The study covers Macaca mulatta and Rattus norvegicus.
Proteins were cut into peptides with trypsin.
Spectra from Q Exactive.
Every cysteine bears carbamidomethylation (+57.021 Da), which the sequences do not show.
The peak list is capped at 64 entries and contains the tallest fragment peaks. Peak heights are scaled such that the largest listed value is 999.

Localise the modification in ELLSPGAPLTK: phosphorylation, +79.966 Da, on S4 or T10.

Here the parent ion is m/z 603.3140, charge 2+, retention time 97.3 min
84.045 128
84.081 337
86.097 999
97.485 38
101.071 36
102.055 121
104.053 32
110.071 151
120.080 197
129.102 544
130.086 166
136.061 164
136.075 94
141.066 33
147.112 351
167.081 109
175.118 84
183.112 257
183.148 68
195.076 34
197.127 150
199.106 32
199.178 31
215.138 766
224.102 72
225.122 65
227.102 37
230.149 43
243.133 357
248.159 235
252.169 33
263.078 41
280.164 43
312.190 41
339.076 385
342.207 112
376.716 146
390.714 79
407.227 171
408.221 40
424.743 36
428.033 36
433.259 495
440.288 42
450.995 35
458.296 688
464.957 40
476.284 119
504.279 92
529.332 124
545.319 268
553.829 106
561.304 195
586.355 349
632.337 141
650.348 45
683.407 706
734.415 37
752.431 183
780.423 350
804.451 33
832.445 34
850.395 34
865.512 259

The location is S4: ELLS(+79.97)PGAPLTK. S4 accounts for y4 at 458.296, y6 at 586.355 and y7 at 683.407, which T10 cannot do.

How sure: 0.99
Identified fragments: immonium E-18 84.045; immonium K-17 84.081; immonium L/I 86.097; a1 102.055; y1-18 129.102; y1-17 130.086; y1 147.112; a2 215.138; b2-18 225.122; y2-18 230.149; b2 243.133; y2 248.159; int(PLT) 312.190; y7^2 342.207; y8-98^2 376.716; y9-98^2 433.259; y4-18 440.288; y4 458.296; y5 529.332; y6 586.355; b7-98 650.348; y7 683.407; y8-98 752.431; y9-98 865.512